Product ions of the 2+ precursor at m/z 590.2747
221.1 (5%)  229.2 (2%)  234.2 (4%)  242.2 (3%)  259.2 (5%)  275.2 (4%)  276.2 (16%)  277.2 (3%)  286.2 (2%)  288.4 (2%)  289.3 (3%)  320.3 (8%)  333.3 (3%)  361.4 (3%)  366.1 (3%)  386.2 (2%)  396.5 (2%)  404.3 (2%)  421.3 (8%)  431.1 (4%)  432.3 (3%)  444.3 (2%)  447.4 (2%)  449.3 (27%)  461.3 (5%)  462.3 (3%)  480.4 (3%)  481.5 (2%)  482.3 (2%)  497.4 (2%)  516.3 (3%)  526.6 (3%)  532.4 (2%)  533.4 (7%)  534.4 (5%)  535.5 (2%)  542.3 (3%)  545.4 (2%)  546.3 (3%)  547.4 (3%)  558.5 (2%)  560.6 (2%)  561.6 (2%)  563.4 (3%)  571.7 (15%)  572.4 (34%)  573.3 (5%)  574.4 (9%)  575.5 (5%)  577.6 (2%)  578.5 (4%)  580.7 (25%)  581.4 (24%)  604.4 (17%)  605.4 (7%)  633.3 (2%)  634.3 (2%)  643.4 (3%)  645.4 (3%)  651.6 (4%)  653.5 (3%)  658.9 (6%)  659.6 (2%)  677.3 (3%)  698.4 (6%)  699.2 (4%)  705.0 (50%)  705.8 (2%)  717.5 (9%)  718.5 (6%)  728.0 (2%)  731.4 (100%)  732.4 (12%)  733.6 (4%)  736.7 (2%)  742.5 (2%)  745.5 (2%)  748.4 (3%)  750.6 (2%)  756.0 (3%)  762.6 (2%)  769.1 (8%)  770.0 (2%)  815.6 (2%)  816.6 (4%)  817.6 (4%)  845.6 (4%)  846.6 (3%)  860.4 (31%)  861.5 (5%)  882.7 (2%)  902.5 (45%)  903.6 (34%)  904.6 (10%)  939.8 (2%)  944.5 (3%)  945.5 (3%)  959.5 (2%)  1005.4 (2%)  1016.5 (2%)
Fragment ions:
634.3,y5
731.4,y6
860.4,y7
959.5,y8
1016.5,y9
221.1,b2
320.3,b3
449.3,b4
546.3,b5
633.3,b6
748.4,b7
1005.4,b9
421.3,a4
732.4,y6 isotope
861.5,y7 isotope
Proposed sequence: YGVEPSDAWR (prob. 0.99)
Mods: none; Monoisotopic mass: 1178.5356 Da; Matched intensity: 29%; Bond coverage: 8 of 9; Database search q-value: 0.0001; Residues whose order the peaks leave open: A8-W9

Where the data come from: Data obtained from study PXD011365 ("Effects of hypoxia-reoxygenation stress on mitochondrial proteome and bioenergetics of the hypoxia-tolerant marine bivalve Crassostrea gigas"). Species sampled: Magallana gigas. The sample: material: gill mitochondria; extract: phosphoprotein-enriched mitochondrial proteins. Protein cleavage by trypsin. Low-resolution MS/MS; allow 0.5 m/z on fragment masses.